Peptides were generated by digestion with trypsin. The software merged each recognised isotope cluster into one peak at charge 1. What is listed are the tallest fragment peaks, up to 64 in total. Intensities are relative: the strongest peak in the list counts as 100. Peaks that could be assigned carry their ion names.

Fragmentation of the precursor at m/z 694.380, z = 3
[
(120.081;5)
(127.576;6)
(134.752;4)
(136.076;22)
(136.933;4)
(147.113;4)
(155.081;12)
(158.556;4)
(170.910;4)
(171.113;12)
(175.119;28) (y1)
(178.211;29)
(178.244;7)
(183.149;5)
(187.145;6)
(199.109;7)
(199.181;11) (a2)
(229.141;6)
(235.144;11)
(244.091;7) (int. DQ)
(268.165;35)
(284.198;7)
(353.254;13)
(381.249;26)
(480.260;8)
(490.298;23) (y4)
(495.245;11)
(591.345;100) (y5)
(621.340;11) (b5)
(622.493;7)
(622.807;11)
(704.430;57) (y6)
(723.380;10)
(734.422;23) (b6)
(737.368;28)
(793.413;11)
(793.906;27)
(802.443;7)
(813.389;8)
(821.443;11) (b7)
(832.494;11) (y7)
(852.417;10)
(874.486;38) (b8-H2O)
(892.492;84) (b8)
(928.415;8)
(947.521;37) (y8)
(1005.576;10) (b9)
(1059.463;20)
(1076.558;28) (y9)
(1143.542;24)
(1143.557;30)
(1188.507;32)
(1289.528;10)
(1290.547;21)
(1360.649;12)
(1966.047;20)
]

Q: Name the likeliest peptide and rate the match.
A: ILHEQLSAIEDQLTTITR (0.99)

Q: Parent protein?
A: Transmembrane GTPase Marf (LOC113504448, A0A7E5WP95, Trichoplusia ni), residues 401 to 418.

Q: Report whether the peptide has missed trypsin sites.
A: There are none.